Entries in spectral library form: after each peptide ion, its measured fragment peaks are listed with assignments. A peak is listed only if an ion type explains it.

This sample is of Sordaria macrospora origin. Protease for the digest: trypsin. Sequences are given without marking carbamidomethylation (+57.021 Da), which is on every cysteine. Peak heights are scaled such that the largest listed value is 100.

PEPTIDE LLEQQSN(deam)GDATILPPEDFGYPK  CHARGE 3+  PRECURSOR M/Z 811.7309
> 199.180: 4 (a(2)+)
> 226.154: 2 (y(2)-H2O+)
> 227.175: 5 (b(2)+)
> 244.165: 7 (y(2)+)
> 356.216: 2 (b(3)+)
> 439.182: 7 (internal-PPED)
> 586.249: 2 (internal-PPEDF)
> 611.321: 4 (y(5)+)
> 612.329: 6 (b(5)+)
> 643.269: 2 (internal-PPEDFG)
> 726.343: 2 (y(6)+)
> 952.441: 17 (y(8)+)
> 986.443: 6 (b(9)+)
> 1031.481: 4 (y(9)-H2O+)
> 1049.492: 100 (y(9)+)
> 1057.479: 5 (b(10)+)
> 1140.518: 25 (b(11)-H2O+)
> 1158.525: 5 (b(11)+)
> 1162.578: 11 (y(10)+)
Probability: 95%